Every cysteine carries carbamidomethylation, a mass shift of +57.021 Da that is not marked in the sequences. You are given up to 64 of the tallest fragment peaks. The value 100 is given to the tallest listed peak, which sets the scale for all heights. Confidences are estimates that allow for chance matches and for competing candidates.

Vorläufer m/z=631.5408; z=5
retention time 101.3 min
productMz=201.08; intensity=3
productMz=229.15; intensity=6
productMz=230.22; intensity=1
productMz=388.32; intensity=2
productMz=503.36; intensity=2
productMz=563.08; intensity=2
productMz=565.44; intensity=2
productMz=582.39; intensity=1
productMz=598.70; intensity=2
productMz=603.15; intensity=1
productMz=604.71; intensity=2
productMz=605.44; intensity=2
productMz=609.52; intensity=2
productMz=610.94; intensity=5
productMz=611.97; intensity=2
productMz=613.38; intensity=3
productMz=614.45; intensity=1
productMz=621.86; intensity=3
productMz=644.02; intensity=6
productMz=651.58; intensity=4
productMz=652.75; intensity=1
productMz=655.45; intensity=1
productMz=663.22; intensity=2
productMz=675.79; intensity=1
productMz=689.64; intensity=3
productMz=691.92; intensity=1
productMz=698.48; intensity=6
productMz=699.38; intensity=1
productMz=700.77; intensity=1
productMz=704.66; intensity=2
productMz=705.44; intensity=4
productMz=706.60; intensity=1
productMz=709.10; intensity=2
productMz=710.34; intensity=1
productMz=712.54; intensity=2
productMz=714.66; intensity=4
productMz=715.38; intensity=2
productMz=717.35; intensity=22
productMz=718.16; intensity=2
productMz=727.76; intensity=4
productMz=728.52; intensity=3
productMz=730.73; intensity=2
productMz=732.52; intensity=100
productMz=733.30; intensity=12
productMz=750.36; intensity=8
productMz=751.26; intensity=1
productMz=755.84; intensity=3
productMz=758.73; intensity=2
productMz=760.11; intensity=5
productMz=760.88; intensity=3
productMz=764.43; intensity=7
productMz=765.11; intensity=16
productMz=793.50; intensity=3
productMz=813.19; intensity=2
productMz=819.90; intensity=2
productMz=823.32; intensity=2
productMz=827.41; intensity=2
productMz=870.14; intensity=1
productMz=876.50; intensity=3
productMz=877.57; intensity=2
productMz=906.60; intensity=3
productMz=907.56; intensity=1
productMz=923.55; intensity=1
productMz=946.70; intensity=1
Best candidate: VEATKFTEVGYVGKEVDSIIRDLTDAAVK, very strong, 99%
Elemental formula: C140H229N35O47
Calculated mass: 3152.6605 Da
Precursor mass error: +2.3 ppm
Bond coverage: 4 of 28
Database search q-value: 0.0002
Measured neutral mass: 3152.668 Da
Order not fixed by the main ion series: V1-Y11, V12-V16, S18-D22, L23-K29
Interpreted peaks:
productMz=201.08; intensity=3; annotation=?
productMz=229.15; intensity=6; annotation=?
productMz=230.22; intensity=1; annotation=?
productMz=388.32; intensity=2; annotation=?
productMz=503.36; intensity=2; annotation=?
productMz=563.08; intensity=2; annotation=?
productMz=565.44; intensity=2; annotation=?
productMz=582.39; intensity=1; annotation=?
productMz=598.70; intensity=2; annotation=?
productMz=603.15; intensity=1; annotation=?
productMz=604.71; intensity=2; annotation=?
productMz=605.44; intensity=2; annotation=?
productMz=609.52; intensity=2; annotation=?
productMz=610.94; intensity=5; annotation=?
productMz=611.97; intensity=2; annotation=?
productMz=613.38; intensity=3; annotation=b11^2
productMz=614.45; intensity=1; annotation=?
productMz=621.86; intensity=3; annotation=?
productMz=644.02; intensity=6; annotation=?
productMz=651.58; intensity=4; annotation=y12^2
productMz=652.75; intensity=1; annotation=?
productMz=655.45; intensity=1; annotation=?
productMz=663.22; intensity=2; annotation=?
productMz=675.79; intensity=1; annotation=?
productMz=689.64; intensity=3; annotation=?
productMz=691.92; intensity=1; annotation=?
productMz=698.48; intensity=6; annotation=?
productMz=699.38; intensity=1; annotation=?
productMz=700.77; intensity=1; annotation=?
productMz=704.66; intensity=2; annotation=?
productMz=705.44; intensity=4; annotation=?
productMz=706.60; intensity=1; annotation=?
productMz=709.10; intensity=2; annotation=y13^2
productMz=710.34; intensity=1; annotation=?
productMz=712.54; intensity=2; annotation=?
productMz=714.66; intensity=4; annotation=?
productMz=715.38; intensity=2; annotation=?
productMz=717.35; intensity=22; annotation=y7
productMz=718.16; intensity=2; annotation=y7+i
productMz=727.76; intensity=4; annotation=?
productMz=728.52; intensity=3; annotation=?
productMz=730.73; intensity=2; annotation=?
productMz=732.52; intensity=100; annotation=?
productMz=733.30; intensity=12; annotation=?
productMz=750.36; intensity=8; annotation=?
productMz=751.26; intensity=1; annotation=?
productMz=755.84; intensity=3; annotation=?
productMz=758.73; intensity=2; annotation=?
productMz=760.11; intensity=5; annotation=?
productMz=760.88; intensity=3; annotation=?
productMz=764.43; intensity=7; annotation=?
productMz=765.11; intensity=16; annotation=?
productMz=793.50; intensity=3; annotation=?
productMz=813.19; intensity=2; annotation=?
productMz=819.90; intensity=2; annotation=?
productMz=823.32; intensity=2; annotation=?
productMz=827.41; intensity=2; annotation=?
productMz=870.14; intensity=1; annotation=?
productMz=876.50; intensity=3; annotation=?
productMz=877.57; intensity=2; annotation=?
productMz=906.60; intensity=3; annotation=?
productMz=907.56; intensity=1; annotation=?
productMz=923.55; intensity=1; annotation=?
productMz=946.70; intensity=1; annotation=?

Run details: Digestion enzyme: trypsin. Instrument: LTQ Orbitrap Elite (fragmentation by CID). MS2 resolution: low (0.5 m/z tolerance).